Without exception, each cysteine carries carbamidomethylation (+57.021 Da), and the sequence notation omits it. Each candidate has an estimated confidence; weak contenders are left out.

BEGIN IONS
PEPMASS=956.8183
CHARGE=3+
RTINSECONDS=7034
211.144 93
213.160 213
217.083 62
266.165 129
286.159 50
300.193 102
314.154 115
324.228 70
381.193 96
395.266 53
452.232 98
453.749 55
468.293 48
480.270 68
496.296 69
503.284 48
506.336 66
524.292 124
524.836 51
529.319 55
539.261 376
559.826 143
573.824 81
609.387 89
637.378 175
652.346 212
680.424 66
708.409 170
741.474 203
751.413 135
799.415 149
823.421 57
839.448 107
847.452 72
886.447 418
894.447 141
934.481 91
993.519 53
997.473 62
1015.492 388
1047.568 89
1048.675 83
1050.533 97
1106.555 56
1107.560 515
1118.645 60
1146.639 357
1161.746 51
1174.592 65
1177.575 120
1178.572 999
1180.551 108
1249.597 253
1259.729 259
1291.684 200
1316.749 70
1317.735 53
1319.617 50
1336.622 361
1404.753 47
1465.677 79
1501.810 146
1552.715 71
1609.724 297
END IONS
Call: VLSPLR[+6.0201]S[+79.9663]PPLIGSESAYESFLSADDK[+4.0251]
Probability correct: 80%
Other contenders: VLS[+79.9663]PLR[+6.0201]SPPLIGSESAYESFLSADDK[+4.0251] - 15%
Protein match: Microtubule-associated protein 1B (MAP1B, P46821) | Protein positions: 1394-1419 | Organism: Homo sapiens | Neutral mass: 2867.433 Da
Marked peaks under the best match: y2 at 266.165; y3 at 381.193; y4 at 452.232; y5 at 539.261; y6 at 652.346; y7 at 799.415; y8 at 886.447; y9 at 1015.492; y11 at 1249.597; y12 at 1336.622; y13 at 1465.677; y14 at 1552.715; y15 at 1609.724; b2 at 213.160; b3 at 300.193; b7 at 839.448; b10 at 1146.639; b10^2+ at 573.824; b11 at 1259.729; b12 at 1316.749; y9-18 at 997.473; b7-98 at 741.474; b9-98^2+ at 468.293; b10-98 at 1048.675; b10-98^2+ at 524.836; b11-98 at 1161.746; a10 at 1118.645; PL internal at 211.144; SE internal at 217.083; PLI internal at 324.228

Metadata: Species: Homo sapiens. Sample conditions: strain: Jurkat (CD22BBz CAR clone) co-incubated with NALM6; material: cells; time: 15 min co-incubation; extract: phosphopeptides (TiO2 and Fe-NTA enrichment); fraction: high pH fraction 6. Digestion: trypsin. For these measurements the instrument was Q Exactive HF-X and fragmentation was done by HCD.